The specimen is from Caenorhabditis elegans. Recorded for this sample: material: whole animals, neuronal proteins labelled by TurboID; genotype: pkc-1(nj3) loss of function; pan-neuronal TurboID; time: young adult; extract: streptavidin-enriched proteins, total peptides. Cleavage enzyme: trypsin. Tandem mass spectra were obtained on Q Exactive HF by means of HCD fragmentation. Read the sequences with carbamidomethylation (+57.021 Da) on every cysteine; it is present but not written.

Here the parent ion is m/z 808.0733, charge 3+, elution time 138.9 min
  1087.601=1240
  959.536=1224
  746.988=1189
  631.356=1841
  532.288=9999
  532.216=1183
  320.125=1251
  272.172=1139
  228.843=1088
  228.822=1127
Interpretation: FDGALNVDLNEFQTNLVPYPR
How sure: 90%
PTMs: none | Formula: C110H164N28O34 | Theoretical neutral mass: 2421.1965 Da | Intensity explained: 78% | Cleavages seen: 6 of 20
What each peak is: y4 532.288 | y5 631.356 | b3 320.125 | y9 1087.601 | y8 959.536 | y2 272.172